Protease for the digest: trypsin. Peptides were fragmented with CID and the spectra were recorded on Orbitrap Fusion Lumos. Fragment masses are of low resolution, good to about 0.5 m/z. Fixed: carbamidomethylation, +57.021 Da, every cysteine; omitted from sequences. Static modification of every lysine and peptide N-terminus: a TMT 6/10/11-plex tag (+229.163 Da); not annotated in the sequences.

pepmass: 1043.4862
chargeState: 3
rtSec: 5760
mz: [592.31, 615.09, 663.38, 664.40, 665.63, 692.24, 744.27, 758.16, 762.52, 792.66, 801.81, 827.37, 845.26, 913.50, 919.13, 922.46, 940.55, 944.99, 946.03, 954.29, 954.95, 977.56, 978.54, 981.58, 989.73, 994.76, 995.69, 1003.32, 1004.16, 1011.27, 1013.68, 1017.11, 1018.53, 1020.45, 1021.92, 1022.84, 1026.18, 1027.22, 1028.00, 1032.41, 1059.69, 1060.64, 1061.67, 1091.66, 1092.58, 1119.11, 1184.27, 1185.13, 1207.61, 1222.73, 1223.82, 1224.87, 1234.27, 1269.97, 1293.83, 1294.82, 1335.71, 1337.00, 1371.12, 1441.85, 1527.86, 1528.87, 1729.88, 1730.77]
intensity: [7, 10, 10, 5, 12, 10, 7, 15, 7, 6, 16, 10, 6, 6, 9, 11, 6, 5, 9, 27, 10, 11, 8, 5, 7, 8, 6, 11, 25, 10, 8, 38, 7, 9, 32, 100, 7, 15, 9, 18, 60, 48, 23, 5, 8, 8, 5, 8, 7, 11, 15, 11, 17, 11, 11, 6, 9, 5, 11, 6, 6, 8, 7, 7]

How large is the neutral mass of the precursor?
3127.437 Da, calculated as (m/z − 1.00728) × 3.

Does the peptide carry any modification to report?
Yes, the peptide bears oxidation on M15.

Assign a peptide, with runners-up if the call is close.
TMNNSAENHTANSSM[Oxidation]AYPSLVAMASQR (0.99)

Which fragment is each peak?
592.31 [y5]; 615.09 [b9^2]; 663.38 [y6]; 664.40 [y6 iso1]; 665.63 [b10^2]; 758.16 [b12^2]; 762.52 [y7]; 792.66 [b13-18^2]; 801.81 [b13^2]; 845.26 [b14^2]; 944.99 [b16-18^2]; 954.29 [b16^2]; 977.56 [b7]; 978.54 [b7 iso1]; 1059.69 [y10]; 1060.64 [y10 iso1]; 1091.66 [b8]; 1184.27 [b20^2]; 1222.73 [y11]; 1293.83 [y12]; 1294.82 [y12 iso1]; 1527.86 [y14]

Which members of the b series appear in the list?
b7, b8, b9, b10, b12, b13, b14, b16 and b20.

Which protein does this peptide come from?
Immunoglobulin-binding protein 1 (IGBP1, P78318), residues 129 to 155.

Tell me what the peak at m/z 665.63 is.
The peak at m/z 665.63 is assigned to b10^2, which represents the first 10 residues (TMNNSAENHT), charge 2+.